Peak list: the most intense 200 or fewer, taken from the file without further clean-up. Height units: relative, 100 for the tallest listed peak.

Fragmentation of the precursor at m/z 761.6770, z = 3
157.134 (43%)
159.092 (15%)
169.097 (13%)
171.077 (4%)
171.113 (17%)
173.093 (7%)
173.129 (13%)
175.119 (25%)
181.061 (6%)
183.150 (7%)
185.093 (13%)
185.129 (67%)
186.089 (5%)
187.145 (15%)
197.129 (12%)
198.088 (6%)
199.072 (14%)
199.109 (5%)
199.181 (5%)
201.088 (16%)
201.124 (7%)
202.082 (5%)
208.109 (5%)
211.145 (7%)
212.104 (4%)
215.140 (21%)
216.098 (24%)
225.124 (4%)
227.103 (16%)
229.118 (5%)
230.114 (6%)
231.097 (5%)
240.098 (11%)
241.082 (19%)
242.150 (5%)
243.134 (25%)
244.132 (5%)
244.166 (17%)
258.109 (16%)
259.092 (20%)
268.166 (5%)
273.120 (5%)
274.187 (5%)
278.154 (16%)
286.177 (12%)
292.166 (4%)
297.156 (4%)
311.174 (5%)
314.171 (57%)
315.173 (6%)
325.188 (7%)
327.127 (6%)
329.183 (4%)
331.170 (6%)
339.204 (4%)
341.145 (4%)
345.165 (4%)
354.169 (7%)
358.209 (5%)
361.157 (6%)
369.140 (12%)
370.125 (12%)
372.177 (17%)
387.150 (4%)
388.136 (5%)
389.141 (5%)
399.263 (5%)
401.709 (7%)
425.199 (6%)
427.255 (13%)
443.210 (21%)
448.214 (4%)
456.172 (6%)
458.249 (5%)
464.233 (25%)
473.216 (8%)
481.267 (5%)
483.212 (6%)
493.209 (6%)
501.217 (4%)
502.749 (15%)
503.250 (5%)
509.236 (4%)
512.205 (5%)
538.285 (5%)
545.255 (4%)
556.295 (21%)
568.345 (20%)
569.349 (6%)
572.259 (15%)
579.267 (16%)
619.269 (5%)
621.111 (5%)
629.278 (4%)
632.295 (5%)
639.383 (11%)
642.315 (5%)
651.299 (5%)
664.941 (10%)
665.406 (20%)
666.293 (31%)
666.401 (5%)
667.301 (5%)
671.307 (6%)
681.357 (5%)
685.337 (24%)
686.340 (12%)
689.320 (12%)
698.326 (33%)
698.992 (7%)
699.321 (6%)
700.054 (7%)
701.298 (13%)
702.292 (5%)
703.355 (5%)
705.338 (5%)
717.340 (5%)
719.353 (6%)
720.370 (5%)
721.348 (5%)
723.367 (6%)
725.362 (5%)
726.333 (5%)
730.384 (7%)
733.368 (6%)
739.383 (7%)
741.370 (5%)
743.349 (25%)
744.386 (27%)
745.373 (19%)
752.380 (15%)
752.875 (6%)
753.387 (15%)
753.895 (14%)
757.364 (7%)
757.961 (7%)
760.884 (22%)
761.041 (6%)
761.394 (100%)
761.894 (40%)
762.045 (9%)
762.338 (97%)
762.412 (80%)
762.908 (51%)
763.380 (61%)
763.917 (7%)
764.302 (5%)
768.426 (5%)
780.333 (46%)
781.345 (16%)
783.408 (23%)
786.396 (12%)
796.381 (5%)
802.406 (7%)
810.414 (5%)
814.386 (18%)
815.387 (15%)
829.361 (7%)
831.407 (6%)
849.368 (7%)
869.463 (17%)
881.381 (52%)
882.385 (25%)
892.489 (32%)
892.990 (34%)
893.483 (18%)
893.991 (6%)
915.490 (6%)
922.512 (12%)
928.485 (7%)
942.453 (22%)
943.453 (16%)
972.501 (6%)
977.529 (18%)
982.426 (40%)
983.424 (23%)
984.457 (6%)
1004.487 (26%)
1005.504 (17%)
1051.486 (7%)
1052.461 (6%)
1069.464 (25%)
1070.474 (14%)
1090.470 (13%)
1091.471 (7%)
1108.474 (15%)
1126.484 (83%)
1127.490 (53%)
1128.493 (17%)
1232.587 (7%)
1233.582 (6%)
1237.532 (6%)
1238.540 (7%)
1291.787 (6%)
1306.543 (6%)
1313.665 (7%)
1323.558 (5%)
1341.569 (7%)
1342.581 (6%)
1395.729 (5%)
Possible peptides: {"IAELEEEQSQGSTTNSDWMK": "99%"}
Modifications: none
Calculated mass: 2282.0009 Da
Precursor mass error: +3.6 ppm
Matched intensity: 34%
Backbone bonds with an ion: 16 of 19
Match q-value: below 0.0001
Protein match: Microtubule-associated protein 1B (MAP1B, P46821)
Location: 328-347
Observed mass: 2282.009 Da
Residues whose order the peaks leave open: I1-A2, S9-Q10, M19-K20
Fragment annotation: 157.134 (a2), 159.092 (imm. W), 185.129 (b2), 273.120 (SQG internal), 278.154 (y2), 286.177 (a3), 314.171 (b3), 315.173 (b3 iso1), 354.169 (ELE-18 internal), 369.140 (EEQ-18 internal), 370.125 (EEE-18 internal), 372.177 (ELE internal), 387.150 (EEQ internal), 388.136 (EEE internal), 399.263 (a4), 427.255 (b4), 464.233 (y3), 483.212 (y8-17(2+)), 501.217 (ELEE internal), 538.285 (b5-18), 556.295 (b5), 579.267 (y4), 619.269 (y11-17(2+)), 666.293 (y5), 667.301 (y5 iso1), 685.337 (b6), 686.340 (b6 iso1), 780.333 (y6), 796.381 (b7-18), 814.386 (b7), 815.387 (b7 iso1), 881.381 (y7), 882.385 (y7 iso1), 942.453 (b8), 943.453 (b8 iso1), 982.426 (y8), 983.424 (y8 iso1), 1069.464 (y9), 1070.474 (y9 iso1), 1108.474 (y10-18), 1126.484 (y10), 1127.490 (y10 iso1), 1128.493 (y10 iso2), 1237.532 (y11-17), 1238.540 (y11-17 iso1), 1323.558 (y12-18), 1341.569 (y12), 1342.581 (y12 iso1)

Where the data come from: Organisms in this study: Homo sapiens and Mus musculus. Sample conditions: strain: hiPSC-derived induced neurons; material: induced neurons; time: 3 weeks; extract: postsynaptic density fraction. Protein digestion was performed with trypsin. The spectra come from Q Exactive, and fragmentation was by HCD.